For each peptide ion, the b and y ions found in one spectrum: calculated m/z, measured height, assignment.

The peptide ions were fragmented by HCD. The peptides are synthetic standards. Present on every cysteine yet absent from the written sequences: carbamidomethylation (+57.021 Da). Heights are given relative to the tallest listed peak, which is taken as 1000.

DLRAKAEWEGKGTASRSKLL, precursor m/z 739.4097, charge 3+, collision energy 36
132.10;80 [y1+] 229.12;50 [b2+] 245.19;110 [y2+] 328.20;20 [b6++] 373.28;30 [y3+]
385.22;130 [b3+] 392.72;50 [b7++] 456.26;80 [b4+] 460.31;30 [y4+] 466.78;40 [y9++]
485.76;100 [b8++] 530.83;140 [y10++] 550.28;140 [b9++] 559.34;220 [y11++] 578.79;100 [b10++]
584.35;110 [b5+] 616.41;20 [y5+] 623.86;60 [y12++] 642.84;280 [b11++] 655.39;100 [b6+]
671.35;130 [b12++] 703.45;130 [y6+] 716.90;80 [y13++] 721.87;50 [b13++] 774.48;250 [y7+]
781.42;20 [y14++] 784.43;390 [b7+] 875.53;210 [y8+] 922.47;20 [b17++] 932.55;1000 [y9+]
970.51;130 [b8+] 986.52;110 [b18++] 1060.65;70 [y10+] 1099.55;200 [b9+] 1117.67;270 [y11+]
1156.57;90 [b10+] 1246.71;60 [y12+]

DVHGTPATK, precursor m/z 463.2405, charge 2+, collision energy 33
147.11;540 [y1+] 248.16;130 [y2+] 352.16;190 [b3+] 356.19;1000 [y7++] 409.18;100 [b4+]
416.25;290 [y4+] 510.23;190 [b5+] 574.32;360 [y6+] 678.32;90 [b7+] 711.38;180 [y7+]

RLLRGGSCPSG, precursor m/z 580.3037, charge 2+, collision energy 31
260.12;1000 [y3+] 270.19;70 [b2+] 298.70;30 [b5++] 327.21;30 [b6++] 370.73;90 [b7++]
383.28;50 [b3+] 420.15;100 [y4+] 450.75;430 [b8++] 499.27;80 [b9++] 539.38;120 [b4+]
542.79;240 [b10++] 621.23;70 [y7+] 777.33;30 [y8+] 890.41;70 [y9+] 1003.50;170 [y10+]

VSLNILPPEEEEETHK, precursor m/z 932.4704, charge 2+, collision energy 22
414.23;30 [b4+] 527.32;180 [b5+] 612.77;60 [y10++] 640.40;300 [b6+] 782.88;20 [y13++]
839.42;20 [y14++] 1127.49;40 [y9+] 1224.54;1000 [y10+] 1337.62;180 [y11+] 1450.71;20 [y12+]

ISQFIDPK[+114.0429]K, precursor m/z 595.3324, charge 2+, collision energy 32
147.11;40 [y1+] 201.12;70 [b2+] 329.18;70 [b3+] 389.25;60 [y2+] 476.25;80 [b4+]
486.30;1000 [y3+] 495.27;10 [y7++] 538.79;20 [y8++] 601.33;340 [y4+] 714.41;290 [y5+]
861.48;430 [y6+] 989.54;70 [y7+] 1076.57;180 [y8+]

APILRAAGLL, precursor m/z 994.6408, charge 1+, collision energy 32
169.10;80 [b2+] 282.18;320 [b3+] 395.27;160 [b4+] 551.37;1000 [b5+] 600.38;200 [y6+]
713.47;160 [y7+] 750.46;140 [b8+] 826.55;120 [y8+] 863.55;480 [b9+]

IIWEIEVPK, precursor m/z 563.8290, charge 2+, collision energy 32
147.11;40 [y1+] 227.18;230 [b2+] 244.17;470 [y2+] 343.23;160 [y3+] 450.74;60 [y7++]
472.28;90 [y4+] 585.36;250 [y5+] 714.40;360 [y6+] 900.48;1000 [y7+] 1013.57;70 [y8+]

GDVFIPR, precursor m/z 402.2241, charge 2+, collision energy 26
173.06;70 [b2+] 175.12;90 [y1+] 272.12;110 [b3+] 272.17;250 [y2+] 316.20;30 [y5++]
385.26;380 [y3+] 419.19;20 [b4+] 532.32;1000 [y4+] 631.39;170 [y5+]

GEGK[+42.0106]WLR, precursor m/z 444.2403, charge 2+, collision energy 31
175.12;260 [y1+] 187.07;220 [b2+] 244.09;10 [b3+] 288.20;210 [y2+] 322.70;50 [y4++]
351.21;20 [y5++] 357.18;20 [b6++] 474.28;660 [y3+] 644.39;110 [y4+] 701.41;1000 [y5+]

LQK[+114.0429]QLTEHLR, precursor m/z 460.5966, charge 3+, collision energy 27
175.12;110 [y1+] 213.13;120 [y3++] 242.15;250 [b2+] 277.66;20 [y4++] 288.20;110 [y2+]
306.68;40 [b4++] 328.18;140 [y5++] 384.72;80 [y6++] 413.74;30 [b6++] 425.26;290 [y3+]
448.75;60 [y7++] 484.29;140 [b3+] 546.79;30 [b8++] 554.30;380 [y4+] 569.82;1000 [y8++]
612.35;90 [b4+] 633.85;280 [y9++] 655.35;480 [y5+] 768.44;270 [y6+] 896.49;130 [y7+]

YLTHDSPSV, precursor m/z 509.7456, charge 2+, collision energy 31
118.09;510 [y1+] 205.12;170 [y2+] 277.15;120 [b2+] 302.17;260 [y3+] 315.65;30 [b5++]
359.16;120 [b6++] 378.20;10 [b3+] 389.20;40 [y4+] 407.69;100 [b7++] 451.21;50 [b8++]
515.26;110 [b4+] 630.29;340 [b5+] 641.29;40 [y6+] 717.32;1000 [b6+] 742.34;220 [y7+]
814.37;40 [b7+] 855.42;90 [y8+] 901.41;290 [b8+]